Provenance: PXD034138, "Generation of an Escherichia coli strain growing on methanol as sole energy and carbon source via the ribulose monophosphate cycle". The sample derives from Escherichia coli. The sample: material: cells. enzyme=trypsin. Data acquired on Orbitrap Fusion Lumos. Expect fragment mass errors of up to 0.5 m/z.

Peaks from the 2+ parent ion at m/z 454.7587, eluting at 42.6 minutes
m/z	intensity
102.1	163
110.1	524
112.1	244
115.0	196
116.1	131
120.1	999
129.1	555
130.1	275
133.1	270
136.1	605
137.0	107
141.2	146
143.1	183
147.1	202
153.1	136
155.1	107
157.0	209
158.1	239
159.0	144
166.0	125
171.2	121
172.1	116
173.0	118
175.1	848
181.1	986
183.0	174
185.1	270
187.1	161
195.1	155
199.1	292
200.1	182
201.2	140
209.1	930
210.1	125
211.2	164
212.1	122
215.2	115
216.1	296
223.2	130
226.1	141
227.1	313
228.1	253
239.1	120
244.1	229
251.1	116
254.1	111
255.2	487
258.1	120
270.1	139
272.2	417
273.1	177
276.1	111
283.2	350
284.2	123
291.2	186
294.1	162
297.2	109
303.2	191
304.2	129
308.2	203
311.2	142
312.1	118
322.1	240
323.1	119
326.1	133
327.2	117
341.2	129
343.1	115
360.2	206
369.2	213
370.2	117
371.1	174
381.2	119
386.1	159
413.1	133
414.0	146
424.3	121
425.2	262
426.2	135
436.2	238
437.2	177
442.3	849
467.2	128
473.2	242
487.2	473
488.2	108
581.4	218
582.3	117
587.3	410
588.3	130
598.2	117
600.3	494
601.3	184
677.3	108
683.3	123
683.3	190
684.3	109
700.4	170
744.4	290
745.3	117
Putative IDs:
1) FYRPLGR: 95%
Formula: C43H65N13O9; Mass error: +0.0 ppm; Intensity explained: 14%; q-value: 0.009; Protein: 5-amino-6-(5-phospho-D-ribitylamino)uracil phosphatase YigB (yigB, P0ADP0); Neutral mass: 907.503 Da; Stretches of unproven order: F1-Y2, P4-L5
Interpreted peaks: 136.1 = imm. Y, 175.1 = y1, 283.2 = a2, 311.2 = b2, 442.3 = y4, 467.2 = b3, 598.2 = y5, 677.3 = b5